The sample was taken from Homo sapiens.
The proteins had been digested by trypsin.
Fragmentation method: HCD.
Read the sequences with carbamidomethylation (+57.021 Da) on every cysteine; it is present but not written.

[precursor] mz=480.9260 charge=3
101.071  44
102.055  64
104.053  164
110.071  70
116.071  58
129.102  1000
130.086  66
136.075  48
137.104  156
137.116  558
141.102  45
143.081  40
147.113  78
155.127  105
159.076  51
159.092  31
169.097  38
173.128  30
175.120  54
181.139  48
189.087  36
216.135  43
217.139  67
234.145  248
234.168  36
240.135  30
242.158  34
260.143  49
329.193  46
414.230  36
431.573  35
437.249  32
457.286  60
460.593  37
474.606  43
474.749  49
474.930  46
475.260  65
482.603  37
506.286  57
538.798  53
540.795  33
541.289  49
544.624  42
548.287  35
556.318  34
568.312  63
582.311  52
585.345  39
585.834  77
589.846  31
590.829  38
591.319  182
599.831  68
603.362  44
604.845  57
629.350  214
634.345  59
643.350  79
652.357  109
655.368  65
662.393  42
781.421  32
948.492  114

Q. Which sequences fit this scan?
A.
1. MKTGNKIRYN(+0.98)SK (0.95)

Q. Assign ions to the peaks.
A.
mz,ion
129.102,y(1)-H2O
234.145,y(2)
591.319,y(10)^2+
104.053,immonium M
147.113,y(1)
130.086,y(1)-NH3
655.368,y(11)^2+
582.311,y(10)-H2O^2+
260.143,b(2)
136.075,immonium Y
216.135,y(2)-H2O
548.287,int IRYN(+0.98)
540.795,y(9)^2+
437.249,y(11)^3+
781.421,y(6)